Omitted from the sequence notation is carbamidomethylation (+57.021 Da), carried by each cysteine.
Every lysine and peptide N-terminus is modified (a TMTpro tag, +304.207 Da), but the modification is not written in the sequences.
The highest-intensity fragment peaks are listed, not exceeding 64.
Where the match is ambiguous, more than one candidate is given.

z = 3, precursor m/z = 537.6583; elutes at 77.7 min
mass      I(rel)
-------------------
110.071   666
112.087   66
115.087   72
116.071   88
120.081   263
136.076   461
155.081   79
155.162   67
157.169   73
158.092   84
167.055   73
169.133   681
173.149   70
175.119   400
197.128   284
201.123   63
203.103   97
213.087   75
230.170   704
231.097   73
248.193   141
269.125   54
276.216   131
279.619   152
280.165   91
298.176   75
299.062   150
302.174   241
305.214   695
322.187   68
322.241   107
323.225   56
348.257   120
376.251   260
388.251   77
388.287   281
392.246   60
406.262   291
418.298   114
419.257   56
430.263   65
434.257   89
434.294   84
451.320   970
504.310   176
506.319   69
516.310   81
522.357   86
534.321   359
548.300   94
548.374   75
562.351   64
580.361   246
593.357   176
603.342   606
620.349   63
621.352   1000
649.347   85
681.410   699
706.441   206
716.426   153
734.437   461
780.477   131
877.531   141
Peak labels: 451.32 = y1; 580.36 = y2; 681.41 = y3; 780.48 = y4; 877.53 = y5; 406.26 = b1; 534.32 = b2; 621.35 = b3; 734.44 = b4; 434.29 = y1-NH3; 562.35 = y2-H2O; 430.26 = y5-H2O^2; 516.31 = b2-H2O; 603.34 = b3-H2O; 716.43 = b4-H2O; 593.36 = a3; 706.44 = a4; 169.13 = int(PV-CO); 197.13 = int(PV); 201.12 = int(SL); 203.10 = int(TE-CO); 213.09 = int(TE-H2O); 231.10 = int(TE); 280.17 = int(SLP-H2O); 298.18 = int(SLP); 305.21 = whole tag
Best hit: TQSLPVTEK
Certainty: 0.99
Other possibilities: none found
Mods: only the fixed ones
Elemental formula: C59[13C]14H125N13[15N]4O22
Calculated monoisotopic mass: 1609.9536 Da
Precursor error: -0.3 ppm
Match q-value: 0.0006
Protein: Anillin (ANLN, Q9NQW6)
Organism: Homo sapiens
Residues whose order the peaks leave open: none

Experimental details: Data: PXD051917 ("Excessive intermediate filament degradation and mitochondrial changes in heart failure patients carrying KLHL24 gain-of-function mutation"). This one is from Homo sapiens. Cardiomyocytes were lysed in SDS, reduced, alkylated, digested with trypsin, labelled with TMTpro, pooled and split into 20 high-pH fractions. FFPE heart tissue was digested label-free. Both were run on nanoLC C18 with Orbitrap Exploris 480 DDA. The protease used was trypsin. MS2 spectra: HCD, acquired on Orbitrap Exploris 480.